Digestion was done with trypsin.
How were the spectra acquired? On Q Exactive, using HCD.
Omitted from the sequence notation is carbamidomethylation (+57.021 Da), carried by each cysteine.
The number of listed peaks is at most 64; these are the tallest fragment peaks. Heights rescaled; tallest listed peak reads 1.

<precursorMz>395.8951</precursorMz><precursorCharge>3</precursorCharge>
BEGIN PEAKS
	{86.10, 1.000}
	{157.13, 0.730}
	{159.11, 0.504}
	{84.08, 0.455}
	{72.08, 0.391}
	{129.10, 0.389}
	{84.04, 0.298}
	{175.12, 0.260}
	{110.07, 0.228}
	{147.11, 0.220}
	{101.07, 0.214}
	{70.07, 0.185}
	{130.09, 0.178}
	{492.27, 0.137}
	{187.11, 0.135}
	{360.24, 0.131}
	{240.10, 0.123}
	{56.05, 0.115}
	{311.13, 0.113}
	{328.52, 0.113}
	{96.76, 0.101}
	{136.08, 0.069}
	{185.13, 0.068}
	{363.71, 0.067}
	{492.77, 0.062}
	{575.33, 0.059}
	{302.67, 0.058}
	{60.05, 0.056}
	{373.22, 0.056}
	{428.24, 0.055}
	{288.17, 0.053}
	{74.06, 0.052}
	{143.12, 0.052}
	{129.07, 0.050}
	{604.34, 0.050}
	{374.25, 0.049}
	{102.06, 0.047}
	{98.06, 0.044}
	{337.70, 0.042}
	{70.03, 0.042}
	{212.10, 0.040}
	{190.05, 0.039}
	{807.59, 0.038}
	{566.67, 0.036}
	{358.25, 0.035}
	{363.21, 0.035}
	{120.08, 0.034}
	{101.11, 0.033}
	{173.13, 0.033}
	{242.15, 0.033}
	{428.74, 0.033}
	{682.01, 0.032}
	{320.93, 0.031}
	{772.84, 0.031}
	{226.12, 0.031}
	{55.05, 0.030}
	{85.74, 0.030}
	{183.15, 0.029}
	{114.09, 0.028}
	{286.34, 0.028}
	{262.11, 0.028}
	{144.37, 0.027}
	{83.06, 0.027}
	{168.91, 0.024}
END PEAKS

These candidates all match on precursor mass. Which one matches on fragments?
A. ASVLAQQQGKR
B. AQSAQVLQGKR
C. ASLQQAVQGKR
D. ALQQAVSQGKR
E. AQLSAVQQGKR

D: ALQQAVSQGKR. For the b and y ions, the match counts are 2 for A, 2 for B, 2 for C, 7 for D and 2 for E.

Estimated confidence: 98%
Annotation:
| m/z | ion |
|---|---|
| 60.05 | S immonium |
| 72.08 | V immonium |
| 84.04 | Q-17 immonium |
| 84.08 | K-17 immonium |
| 86.10 | L/I immonium |
| 101.07 | Q immonium |
| 101.11 | K immonium |
| 157.13 | a2 |
| 175.12 | y1 |
| 185.13 | b2 |
| 288.17 | y5^2+ |
| 337.70 | y6^2+ |
| 360.24 | y3 |
| 373.22 | y7^2+ |
| 428.24 | y8-18^2+ |
| 428.74 | y8-17^2+ |
| 492.27 | y9-18^2+ |
| 492.77 | y9-17^2+ |
| 575.33 | y5 |